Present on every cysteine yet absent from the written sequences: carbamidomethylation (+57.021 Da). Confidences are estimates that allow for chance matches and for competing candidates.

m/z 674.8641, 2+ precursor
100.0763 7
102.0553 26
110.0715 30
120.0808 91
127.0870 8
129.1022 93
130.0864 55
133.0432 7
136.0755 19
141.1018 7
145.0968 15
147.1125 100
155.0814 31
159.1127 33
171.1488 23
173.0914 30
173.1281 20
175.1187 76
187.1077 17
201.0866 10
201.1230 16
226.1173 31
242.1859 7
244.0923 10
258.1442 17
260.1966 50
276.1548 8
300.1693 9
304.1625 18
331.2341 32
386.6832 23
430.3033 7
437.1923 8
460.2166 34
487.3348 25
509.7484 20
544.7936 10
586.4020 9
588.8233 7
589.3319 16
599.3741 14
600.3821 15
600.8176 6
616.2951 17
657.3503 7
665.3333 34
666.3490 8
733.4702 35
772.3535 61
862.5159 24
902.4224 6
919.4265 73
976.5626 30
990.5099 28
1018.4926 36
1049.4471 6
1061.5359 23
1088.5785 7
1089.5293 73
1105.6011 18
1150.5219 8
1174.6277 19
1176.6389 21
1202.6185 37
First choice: RTAAENEFVALK (prob. 90%)
Modifications: none; Monoisotopic mass: 1347.7147 Da; Precursor mass error: -0.8 ppm; Intensity explained: 58%; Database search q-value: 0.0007; Protein match: Keratin, type II cytoskeletal 75 (KRT75, O95678); Protein positions: 246-257; Taxon: Homo sapiens; Residues the ladder does not order: R1-E7
Fragment matches:
ion	m/z
y1+	147.1125
y1-H2O+	129.1022
imm F	120.0808
b8+	919.4265
b10+	1089.5293
b7+	772.3535
y1-NH3+	130.0864
y2+	260.1966
b11+	1202.6185
b9+	1018.4926
b8++	460.2166
y3+	331.2341
int. TA-H2O	155.0814
int. TA	173.0914
imm E	102.0553
b7++	386.6832
a10+	1061.5359
b9++	509.7484
a11+	1174.6277
int. TA-CO	145.0968
int. EN	244.0923
int. AE	201.0866
parent-NH3++	666.3490
y2-H2O+	242.1859
y4+	430.3033

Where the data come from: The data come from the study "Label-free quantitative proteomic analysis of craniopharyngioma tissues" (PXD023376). Sample source (organism): Homo sapiens. Sample conditions: material: tumor tissue; clinical group: adamantinomatous craniopharyngioma. enzyme=trypsin. These are HCD spectra acquired on Q Exactive Plus.